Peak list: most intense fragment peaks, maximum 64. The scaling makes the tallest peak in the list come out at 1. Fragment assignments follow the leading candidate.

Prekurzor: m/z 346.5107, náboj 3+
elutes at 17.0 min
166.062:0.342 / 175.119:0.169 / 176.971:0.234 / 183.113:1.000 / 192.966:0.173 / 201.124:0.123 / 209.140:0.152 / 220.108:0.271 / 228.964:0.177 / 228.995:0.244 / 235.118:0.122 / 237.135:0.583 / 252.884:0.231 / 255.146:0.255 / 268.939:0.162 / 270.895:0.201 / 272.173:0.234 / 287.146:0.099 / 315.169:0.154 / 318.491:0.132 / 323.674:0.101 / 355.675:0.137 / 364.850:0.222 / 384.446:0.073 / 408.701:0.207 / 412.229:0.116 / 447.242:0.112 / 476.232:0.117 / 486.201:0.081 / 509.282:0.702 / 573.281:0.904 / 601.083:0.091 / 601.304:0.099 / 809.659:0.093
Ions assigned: y1 at 175.119, y2 at 272.173, y4 at 476.232, y5 at 573.281, y5^2 at 287.146, y6^2 at 355.675, y2-NH3 at 255.146, y4-CH4SO at 412.229, y5-CH4SO at 509.282, y6-CH4SO^2 at 323.674, b4-H2O at 447.242, b6-H2O at 601.304, a2 at 201.124
Interpretation: EVVHPGM[+15.9949]PR
Match confidence: high
Modifications: oxidation on M7; Molecular formula: C44H72N14O13S; Intensity explained: 39%; Backbone bonds with an ion: 5 of 8; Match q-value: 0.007; Neutral mass: 1036.510 Da

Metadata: Recorded for this sample: organism: Metallosphaera javensis; material: whole cells; treatment: none (host monoculture). Protease used: trypsin. The instrument was Orbitrap Exploris 480, and the fragmentation method was HCD.